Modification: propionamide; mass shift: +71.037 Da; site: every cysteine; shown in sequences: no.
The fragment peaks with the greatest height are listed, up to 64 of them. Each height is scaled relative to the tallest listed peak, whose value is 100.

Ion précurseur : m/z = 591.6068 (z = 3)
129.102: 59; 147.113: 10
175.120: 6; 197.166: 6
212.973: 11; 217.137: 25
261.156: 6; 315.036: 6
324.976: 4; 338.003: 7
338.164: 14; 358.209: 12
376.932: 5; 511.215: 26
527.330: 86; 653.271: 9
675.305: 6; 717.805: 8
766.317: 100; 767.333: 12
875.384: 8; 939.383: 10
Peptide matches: {"KLPEQEEEDGDRGDR": "90%"}
Modified residues: none
Monoisotopic mass: 1771.7973 Da
Precursor error: +0.7 ppm
Intensity explained: 36%
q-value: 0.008
Species: Bos taurus
Stretches of unproven order: K1-L2, P3-E4, Q5-D9, G10-D14
Fragment matches:
129.102: 59 (?); 147.113: 10 (?)
175.120: 6 (y1); 197.166: 6 (?)
212.973: 11 (?); 217.137: 25 (?)
261.156: 6 (?); 315.036: 6 (?)
324.976: 4 (?); 338.003: 7 (?)
338.164: 14 (y6^2); 358.209: 12 (?)
376.932: 5 (?); 511.215: 26 (y13^3)
527.330: 86 (?); 653.271: 9 (y11^2)
675.305: 6 (?); 717.805: 8 (?)
766.317: 100 (y13^2); 767.333: 12 (?)
875.384: 8 (?); 939.383: 10 (?)

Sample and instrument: The sample originates from Bos taurus. Experimental condition: strain: German Holstein; material: kidney cortex and medulla; medium: total mixed ration, 15% crude protein. Protease for the digest: trypsin. Spectra from Q Exactive HF.